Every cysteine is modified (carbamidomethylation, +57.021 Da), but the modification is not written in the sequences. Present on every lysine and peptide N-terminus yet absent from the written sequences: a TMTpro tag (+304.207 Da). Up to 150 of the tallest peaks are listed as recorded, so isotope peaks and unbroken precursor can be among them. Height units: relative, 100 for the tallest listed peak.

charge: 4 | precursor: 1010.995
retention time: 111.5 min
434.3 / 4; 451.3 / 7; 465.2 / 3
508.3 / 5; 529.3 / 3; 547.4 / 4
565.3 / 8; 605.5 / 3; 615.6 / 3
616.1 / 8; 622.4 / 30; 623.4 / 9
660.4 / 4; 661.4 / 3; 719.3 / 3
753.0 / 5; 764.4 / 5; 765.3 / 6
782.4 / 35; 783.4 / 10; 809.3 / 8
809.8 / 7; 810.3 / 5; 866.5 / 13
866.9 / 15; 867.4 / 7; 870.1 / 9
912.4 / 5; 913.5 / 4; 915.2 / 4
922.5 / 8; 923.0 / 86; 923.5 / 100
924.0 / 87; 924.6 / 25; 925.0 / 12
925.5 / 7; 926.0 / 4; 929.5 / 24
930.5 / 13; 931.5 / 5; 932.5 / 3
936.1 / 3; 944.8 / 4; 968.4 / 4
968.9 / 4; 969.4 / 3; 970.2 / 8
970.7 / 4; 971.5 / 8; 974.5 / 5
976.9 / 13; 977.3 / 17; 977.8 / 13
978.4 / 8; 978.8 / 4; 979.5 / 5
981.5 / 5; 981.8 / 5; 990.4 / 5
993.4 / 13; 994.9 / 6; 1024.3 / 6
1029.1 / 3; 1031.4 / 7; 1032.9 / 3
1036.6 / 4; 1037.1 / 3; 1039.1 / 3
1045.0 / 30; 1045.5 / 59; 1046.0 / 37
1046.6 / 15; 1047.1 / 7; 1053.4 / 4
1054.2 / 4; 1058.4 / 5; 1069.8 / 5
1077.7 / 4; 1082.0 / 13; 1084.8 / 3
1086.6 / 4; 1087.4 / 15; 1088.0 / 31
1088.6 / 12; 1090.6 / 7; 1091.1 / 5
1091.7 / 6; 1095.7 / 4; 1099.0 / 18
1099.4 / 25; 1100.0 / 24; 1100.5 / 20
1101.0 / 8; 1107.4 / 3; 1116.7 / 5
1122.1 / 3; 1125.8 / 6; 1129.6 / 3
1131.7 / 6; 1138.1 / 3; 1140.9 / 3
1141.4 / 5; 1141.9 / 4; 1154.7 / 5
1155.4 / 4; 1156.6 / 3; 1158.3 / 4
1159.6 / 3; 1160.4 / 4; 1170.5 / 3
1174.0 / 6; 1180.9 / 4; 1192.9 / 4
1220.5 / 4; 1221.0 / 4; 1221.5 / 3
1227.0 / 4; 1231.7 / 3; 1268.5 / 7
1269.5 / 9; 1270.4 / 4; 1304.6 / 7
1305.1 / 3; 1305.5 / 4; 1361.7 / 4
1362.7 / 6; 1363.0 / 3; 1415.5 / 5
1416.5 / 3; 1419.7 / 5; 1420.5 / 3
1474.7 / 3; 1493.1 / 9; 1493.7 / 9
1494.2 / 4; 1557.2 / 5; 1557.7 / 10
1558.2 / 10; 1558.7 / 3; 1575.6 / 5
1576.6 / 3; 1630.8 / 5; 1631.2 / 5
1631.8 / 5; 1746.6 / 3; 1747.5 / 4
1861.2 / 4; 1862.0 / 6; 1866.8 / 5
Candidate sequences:
1) DYKPTCMLNIPFPCNFDDFQFCGNK (0.99)
Chemical formula: C163[13C]21H273N37[15N]6O50S4 | Calculated mass: 4039.9551 Da | Intensity explained: 26% | Bond coverage: 9 of 24 | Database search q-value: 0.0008 | Protein match: ADAM metallopeptidase domain 7 (ADAM7, A0A5K1VF20) | Precursor neutral mass: 4039.951 Da
Marked peaks: 451.3 [y1]; 622.4 [y3]; 623.4 [y3 isotope]; 782.4 [y4]; 783.4 [y4 isotope]; 866.9 [b9++]; 923.5 [b10++]; 929.5 [y5]; 930.5 [y5 isotope]; 977.3 [y13++]; 1045.5 [b12++]; 1099.4 [y15++]; 1269.5 [y18++]; 1493.1 [b19++]

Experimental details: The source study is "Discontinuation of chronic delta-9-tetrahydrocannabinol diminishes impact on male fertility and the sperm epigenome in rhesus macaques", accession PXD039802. Species of origin: Macaca mulatta. Sample conditions: run type: fraction series; material: seminal fluid; mixed conditions: pre-THC, moderate THC, heavy THC and post-discontinuation samples plus pooled reference. The peptides result from digestion with trypsin. Which instrument? Orbitrap Fusion. Fragment tolerance: 0.5 m/z.